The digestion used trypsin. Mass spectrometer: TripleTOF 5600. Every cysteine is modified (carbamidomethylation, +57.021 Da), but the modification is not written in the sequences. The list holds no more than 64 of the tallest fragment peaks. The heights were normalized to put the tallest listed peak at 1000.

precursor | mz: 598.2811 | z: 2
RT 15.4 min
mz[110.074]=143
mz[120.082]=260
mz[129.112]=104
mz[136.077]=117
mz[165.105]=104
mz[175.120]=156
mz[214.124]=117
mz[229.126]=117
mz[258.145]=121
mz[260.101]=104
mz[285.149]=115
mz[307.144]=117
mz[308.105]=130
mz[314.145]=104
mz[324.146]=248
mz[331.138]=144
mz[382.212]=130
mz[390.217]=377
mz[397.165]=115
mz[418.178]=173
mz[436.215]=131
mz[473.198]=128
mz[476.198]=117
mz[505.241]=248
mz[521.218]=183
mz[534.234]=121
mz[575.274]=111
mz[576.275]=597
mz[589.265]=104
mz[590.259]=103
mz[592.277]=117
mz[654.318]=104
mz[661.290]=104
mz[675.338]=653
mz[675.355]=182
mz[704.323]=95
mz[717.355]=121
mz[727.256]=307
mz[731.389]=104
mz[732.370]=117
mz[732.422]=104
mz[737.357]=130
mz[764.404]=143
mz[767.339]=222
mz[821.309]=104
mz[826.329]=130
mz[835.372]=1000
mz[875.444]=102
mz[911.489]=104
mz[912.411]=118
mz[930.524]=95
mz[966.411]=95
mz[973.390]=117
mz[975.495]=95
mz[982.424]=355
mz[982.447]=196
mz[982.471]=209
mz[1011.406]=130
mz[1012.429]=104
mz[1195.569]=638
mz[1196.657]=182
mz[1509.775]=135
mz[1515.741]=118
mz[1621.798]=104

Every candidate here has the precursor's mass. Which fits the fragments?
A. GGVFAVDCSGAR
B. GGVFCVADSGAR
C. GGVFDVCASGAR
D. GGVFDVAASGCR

Answer: B (GGVFCVADSGAR).

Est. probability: 99%
What each peak is:
175.120,y1
390.217,y4
505.241,y5
576.275,y6
675.338,y7
835.372,y8
982.447,y9
521.218,b5
229.126,y2-17
589.265,p-18^2+
120.082,F immonium